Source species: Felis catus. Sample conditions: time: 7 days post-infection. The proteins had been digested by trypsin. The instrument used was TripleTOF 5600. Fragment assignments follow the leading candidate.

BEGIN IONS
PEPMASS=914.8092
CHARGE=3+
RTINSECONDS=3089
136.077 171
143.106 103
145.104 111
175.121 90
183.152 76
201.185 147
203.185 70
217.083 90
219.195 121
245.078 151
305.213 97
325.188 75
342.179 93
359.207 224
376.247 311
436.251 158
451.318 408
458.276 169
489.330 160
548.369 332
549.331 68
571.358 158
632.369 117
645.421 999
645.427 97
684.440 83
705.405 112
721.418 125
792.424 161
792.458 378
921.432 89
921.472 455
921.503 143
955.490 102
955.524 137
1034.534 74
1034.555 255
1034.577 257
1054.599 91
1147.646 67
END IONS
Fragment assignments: y1+ +K(+304.21) = 451.318; y2+ +P = 548.369; y3+ +P = 645.421; b1+ +(+304.21)-A = 376.247; b2+ +L = 489.330; b4+ +SE = 705.405; b6+ +SE = 921.472; b7+ +L = 1034.577; b8+ +I = 1147.646; SE internal = 217.083; DE internal = 245.078; cleaved tag = 305.213
Assignment: (+304.21)-ALSESELIDELSEDFDPPK(+304.21), 99%
Chemical formula: C107[13C]14H192N26[15N]2O43; Error: -1.8 ppm; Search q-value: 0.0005; Precursor neutral mass: 2741.406 Da; Order taken from the database: S3-E4, S5-E6, D9-D16